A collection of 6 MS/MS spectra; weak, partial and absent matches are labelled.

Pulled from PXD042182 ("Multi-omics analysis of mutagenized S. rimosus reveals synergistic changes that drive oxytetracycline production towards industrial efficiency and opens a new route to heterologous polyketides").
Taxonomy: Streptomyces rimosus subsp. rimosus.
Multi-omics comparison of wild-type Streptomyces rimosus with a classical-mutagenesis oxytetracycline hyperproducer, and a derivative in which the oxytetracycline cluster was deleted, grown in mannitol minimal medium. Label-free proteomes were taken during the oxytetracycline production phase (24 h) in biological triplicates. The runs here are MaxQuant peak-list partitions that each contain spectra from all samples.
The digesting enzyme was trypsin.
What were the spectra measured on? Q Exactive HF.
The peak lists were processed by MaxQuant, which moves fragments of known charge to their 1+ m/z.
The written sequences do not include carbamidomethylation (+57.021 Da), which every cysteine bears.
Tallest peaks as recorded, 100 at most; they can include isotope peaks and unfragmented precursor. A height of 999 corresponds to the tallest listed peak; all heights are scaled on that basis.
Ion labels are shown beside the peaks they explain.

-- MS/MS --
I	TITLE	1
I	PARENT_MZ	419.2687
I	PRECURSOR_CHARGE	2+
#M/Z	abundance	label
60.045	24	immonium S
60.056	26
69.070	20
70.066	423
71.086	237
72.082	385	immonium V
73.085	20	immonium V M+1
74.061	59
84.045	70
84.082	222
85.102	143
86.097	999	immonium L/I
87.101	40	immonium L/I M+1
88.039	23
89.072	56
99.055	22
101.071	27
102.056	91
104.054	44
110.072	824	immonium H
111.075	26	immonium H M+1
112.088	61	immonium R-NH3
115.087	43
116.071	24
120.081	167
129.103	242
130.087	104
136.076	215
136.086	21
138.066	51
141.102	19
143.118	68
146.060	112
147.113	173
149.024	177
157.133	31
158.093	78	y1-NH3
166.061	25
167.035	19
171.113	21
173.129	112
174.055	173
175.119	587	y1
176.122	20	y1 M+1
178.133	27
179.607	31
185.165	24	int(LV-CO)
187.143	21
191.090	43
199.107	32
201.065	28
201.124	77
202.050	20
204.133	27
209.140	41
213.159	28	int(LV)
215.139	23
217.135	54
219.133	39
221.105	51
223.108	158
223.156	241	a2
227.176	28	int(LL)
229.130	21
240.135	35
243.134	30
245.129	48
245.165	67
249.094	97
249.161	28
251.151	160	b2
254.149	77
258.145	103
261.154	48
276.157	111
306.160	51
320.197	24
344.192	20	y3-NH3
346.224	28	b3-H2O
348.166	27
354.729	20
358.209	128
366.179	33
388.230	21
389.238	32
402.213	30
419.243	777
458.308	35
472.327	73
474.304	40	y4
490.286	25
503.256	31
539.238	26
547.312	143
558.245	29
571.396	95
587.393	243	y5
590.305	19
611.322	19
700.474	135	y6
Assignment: HLLLVSR (prob. 0.30)

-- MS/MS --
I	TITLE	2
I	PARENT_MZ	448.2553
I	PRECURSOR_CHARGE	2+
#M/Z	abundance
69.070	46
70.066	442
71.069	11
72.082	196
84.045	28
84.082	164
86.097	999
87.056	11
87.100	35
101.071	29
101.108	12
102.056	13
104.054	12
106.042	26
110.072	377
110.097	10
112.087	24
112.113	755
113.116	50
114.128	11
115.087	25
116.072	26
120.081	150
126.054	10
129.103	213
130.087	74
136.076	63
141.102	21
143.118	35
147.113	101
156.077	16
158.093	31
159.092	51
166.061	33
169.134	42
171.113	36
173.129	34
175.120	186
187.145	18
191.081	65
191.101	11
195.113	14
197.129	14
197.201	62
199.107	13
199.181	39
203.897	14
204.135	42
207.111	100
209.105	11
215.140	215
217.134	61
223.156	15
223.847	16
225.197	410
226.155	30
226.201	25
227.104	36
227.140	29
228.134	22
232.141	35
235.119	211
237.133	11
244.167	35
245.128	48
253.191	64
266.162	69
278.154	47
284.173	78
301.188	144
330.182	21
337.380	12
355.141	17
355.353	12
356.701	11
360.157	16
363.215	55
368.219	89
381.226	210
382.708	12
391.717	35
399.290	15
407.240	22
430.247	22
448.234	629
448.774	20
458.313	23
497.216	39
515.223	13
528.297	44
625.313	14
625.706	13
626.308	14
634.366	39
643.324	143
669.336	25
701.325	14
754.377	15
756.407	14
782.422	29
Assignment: none found

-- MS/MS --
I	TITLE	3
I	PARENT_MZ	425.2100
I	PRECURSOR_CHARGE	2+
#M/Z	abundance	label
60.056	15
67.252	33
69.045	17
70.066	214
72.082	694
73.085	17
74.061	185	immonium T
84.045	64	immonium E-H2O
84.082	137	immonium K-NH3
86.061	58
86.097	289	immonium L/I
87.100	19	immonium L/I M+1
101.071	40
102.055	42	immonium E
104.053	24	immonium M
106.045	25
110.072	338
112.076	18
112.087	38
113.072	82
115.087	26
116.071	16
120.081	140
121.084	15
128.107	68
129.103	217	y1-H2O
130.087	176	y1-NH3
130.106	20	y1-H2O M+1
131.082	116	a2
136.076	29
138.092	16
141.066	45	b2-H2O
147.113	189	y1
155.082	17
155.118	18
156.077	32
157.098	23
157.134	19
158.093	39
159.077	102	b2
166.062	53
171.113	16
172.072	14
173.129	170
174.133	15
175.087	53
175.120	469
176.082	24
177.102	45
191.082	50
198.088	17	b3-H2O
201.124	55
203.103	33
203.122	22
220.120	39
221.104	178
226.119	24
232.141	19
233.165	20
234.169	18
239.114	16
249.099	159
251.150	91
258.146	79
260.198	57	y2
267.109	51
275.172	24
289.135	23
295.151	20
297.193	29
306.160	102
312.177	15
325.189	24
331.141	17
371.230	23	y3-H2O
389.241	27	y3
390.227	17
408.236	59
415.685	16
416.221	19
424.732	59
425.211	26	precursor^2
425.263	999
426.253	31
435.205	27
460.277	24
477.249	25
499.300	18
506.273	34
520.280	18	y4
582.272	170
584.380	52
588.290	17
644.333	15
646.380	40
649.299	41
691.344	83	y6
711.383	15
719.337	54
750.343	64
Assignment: GTGNMELK (prob. 0.80)

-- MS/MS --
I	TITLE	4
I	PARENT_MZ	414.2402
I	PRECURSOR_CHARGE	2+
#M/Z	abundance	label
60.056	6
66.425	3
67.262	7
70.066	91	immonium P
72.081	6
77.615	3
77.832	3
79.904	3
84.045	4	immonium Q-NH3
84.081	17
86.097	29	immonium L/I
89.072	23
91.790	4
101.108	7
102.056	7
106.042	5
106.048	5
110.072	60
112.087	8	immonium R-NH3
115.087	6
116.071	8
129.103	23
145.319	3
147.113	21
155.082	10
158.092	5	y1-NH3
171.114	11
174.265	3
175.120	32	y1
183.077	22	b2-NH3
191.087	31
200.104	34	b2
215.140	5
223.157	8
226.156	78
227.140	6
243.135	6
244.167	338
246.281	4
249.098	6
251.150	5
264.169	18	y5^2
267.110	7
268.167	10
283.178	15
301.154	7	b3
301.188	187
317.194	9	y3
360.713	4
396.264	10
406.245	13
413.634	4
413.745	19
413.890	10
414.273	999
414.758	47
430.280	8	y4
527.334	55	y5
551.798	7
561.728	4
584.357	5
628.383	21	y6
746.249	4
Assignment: AQTPLAAR (prob. 0.75)

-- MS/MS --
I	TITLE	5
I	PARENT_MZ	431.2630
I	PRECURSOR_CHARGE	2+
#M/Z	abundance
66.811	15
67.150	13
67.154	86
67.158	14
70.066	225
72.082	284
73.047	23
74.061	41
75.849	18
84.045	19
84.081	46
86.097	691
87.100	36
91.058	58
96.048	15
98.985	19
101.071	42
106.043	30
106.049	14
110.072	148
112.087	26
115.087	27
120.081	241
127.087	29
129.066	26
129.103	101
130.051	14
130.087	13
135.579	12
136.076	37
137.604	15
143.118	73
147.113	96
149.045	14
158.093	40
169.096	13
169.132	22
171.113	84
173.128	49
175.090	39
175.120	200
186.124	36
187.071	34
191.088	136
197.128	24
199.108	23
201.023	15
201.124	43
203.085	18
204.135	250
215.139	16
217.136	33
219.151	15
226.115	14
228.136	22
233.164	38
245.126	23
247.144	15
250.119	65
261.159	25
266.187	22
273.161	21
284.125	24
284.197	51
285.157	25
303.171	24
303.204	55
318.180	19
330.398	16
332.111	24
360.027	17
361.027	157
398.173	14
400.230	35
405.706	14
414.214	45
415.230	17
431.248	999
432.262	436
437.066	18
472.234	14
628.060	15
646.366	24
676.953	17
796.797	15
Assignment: no reliable match

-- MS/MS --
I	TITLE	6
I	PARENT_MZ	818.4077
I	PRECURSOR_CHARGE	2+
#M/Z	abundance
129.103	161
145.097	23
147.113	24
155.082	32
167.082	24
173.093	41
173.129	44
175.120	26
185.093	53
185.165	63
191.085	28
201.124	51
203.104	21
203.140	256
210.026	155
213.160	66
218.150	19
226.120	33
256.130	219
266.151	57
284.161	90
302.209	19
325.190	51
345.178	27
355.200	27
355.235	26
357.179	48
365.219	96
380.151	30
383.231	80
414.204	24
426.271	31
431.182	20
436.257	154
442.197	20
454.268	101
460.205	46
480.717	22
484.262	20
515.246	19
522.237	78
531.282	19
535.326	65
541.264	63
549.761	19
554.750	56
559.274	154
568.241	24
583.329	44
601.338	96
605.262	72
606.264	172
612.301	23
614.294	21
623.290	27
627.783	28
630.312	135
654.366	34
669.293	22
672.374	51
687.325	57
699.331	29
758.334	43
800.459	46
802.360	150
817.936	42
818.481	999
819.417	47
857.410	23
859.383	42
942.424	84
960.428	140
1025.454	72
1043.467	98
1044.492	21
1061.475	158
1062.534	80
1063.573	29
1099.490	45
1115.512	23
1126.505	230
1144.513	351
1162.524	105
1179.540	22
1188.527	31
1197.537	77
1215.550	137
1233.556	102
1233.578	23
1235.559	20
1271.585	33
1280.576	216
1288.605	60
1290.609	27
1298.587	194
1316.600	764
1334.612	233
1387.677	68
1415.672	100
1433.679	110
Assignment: unidentified